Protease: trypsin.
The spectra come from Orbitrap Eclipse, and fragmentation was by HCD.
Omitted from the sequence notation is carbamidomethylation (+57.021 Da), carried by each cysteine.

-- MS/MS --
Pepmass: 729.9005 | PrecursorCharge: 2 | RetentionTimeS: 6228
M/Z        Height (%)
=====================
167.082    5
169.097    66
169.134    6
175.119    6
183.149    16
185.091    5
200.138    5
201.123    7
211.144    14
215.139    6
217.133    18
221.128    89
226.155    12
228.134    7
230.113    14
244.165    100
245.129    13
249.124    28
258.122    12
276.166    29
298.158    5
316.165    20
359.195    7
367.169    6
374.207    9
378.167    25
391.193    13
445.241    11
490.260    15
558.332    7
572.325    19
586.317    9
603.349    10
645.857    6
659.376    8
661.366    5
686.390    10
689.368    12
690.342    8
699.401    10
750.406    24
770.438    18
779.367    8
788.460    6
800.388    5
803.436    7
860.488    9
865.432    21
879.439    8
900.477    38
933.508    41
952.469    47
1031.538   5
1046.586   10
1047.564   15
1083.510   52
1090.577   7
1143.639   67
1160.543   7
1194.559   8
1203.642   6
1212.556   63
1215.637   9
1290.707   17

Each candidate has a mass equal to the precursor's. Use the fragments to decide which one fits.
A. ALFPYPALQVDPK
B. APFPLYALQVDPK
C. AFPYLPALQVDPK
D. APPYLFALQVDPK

APFPLYALQVDPK (B). The b and y ions that match come to 7 for A, 15 for B, 10 for C and 10 for D.

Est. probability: 99%
Peak identities: 169.097 -> b(2), 226.155 -> y(2)-H2O, 244.165 -> y(2), 298.158 -> b(3)-H2O, 316.165 -> b(3), 359.195 -> y(3), 374.207 -> int. PLY, 445.241 -> int. PLYA, 558.332 -> int. PLYAL, 572.325 -> y(10)++, 586.317 -> y(5), 645.857 -> y(11)++, 661.366 -> a(6), 686.390 -> int. PLYALQ, 689.368 -> b(6), 699.401 -> y(6), 770.438 -> y(7), 933.508 -> y(8), 1046.586 -> y(9), 1143.639 -> y(10), 1215.637 -> b(11), 1290.707 -> y(11)
Another precursor seems to contribute: TFEMSDFIVDTR, 2+, precursor 730.84. Ions: 175.119 -> y(1), 249.124 -> b(2), 276.166 -> y(2), 378.167 -> b(3), 391.193 -> y(3), 490.260 -> y(4), 603.349 -> y(5), 952.469 -> y(8), 1083.510 -> y(9), 1212.556 -> y(10)